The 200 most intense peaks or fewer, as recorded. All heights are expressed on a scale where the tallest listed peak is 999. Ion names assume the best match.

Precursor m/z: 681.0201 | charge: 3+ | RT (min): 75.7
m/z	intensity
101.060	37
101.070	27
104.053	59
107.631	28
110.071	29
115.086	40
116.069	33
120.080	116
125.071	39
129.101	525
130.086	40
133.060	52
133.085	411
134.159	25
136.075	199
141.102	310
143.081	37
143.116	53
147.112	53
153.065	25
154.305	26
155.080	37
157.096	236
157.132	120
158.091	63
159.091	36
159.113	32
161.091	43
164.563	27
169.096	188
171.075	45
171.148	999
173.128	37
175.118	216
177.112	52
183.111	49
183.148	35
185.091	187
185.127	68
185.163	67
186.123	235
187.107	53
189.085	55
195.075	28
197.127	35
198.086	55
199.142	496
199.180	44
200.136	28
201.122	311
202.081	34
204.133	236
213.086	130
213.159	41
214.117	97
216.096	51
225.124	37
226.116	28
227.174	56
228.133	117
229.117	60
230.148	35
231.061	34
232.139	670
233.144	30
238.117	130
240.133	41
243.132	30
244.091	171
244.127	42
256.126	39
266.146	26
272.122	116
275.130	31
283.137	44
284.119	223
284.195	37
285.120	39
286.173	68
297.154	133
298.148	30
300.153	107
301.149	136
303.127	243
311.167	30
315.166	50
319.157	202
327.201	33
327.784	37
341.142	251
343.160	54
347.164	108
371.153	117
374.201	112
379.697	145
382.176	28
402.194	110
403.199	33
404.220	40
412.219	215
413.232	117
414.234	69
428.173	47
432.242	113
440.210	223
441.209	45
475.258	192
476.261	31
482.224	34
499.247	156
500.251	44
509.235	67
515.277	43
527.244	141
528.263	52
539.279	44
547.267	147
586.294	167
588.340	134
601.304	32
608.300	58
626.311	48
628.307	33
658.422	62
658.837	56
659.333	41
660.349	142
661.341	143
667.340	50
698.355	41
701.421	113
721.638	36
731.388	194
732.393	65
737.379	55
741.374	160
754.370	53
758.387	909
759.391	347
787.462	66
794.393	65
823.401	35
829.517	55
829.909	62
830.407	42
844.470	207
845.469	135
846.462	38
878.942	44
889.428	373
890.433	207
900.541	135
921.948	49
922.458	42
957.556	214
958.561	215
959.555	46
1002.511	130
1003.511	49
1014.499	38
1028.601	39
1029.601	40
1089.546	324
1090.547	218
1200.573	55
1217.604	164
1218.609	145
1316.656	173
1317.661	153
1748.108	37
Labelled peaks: 175.118 -> y1 +R; 232.139 -> y2 +G; 347.164 -> y3 +D; 475.258 -> y4 +K; 661.341 -> y5 +W; 758.387 -> y6 +P; 379.697 -> y6++; 889.428 -> y7 +M; 1002.511 -> y8 +I; 1089.546 -> y9 +S; 1217.604 -> y10 +Q; 1316.656 -> y11 +V; 658.837 -> y11++; 794.393 -> y14++ +DGV; 829.909 -> y15++ +A; 921.948 -> y17++ +SP; 199.142 -> b2 +VV; 286.173 -> b3 +S; 626.311 -> b7; 158.091 -> y1-NH3; 1200.573 -> y10-NH3; 608.300 -> b7-H2O; 171.148 -> a2; 238.117 -> int SPA-H2O; 244.091 -> int ADG; 256.126 -> int SPA; 272.122 -> int DGV; 297.154 -> int VQS-H2O; 301.149 -> int KDG; 315.166 -> int VQS; 327.201 -> int VVQ; 341.142 -> int PADG; 343.160 -> int ADGV; 371.153 -> int SPAD; 414.234 -> int VVQS; 440.210 -> int PADGV; 528.263 -> int IMPW; 539.279 -> int PADGVV; 101.070 -> imm. Q; 104.053 -> imm. M; 159.091 -> imm. W; 233.144 -> y2 isotope; 441.209 -> int PADGV isotope; 476.261 -> y4 isotope; 659.333 -> y11++ isotope; 759.391 -> y6 isotope; 830.407 -> y15++ isotope; 890.433 -> y7 isotope; 922.458 -> y17++ isotope; 1003.511 -> y8 isotope; 1090.547 -> y9 isotope; 1218.609 -> y10 isotope; 1317.661 -> y11 isotope
Hits:
1. VVSPADGVVQSIMPWKDGR | 99%
Modified residues: none
Molecular formula: C90H145N25O27S
Theoretical neutral mass: 2040.0462 Da
Mass error: -3.8 ppm
Intensity explained: 45%
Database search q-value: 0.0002
Protein: Phosphatidylserine decarboxylase proenzyme (psd, Q9ZBK6)
Residues: 76-94
Neutral mass: 2040.038 Da
Order not fixed by the main ion series: D6-G7
Apparently also in the isolation window: LGYQLESALLVR, charge 2, m/z 681.39; its peaks: 658.422 -> y6; 787.462 -> y7; 900.541 -> y8; 1028.601 -> y9

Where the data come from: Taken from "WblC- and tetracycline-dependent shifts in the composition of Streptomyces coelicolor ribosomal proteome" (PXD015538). In terms of species, the sample is from Streptomyces coelicolor A3(2). Recorded for this sample: strain: A3(2); material: 70S ribosome fraction; genotype: wild type; treatment: untreated. Enzyme used for proteolysis: trypsin. MS instrument: Q Exactive | fragmentation: HCD.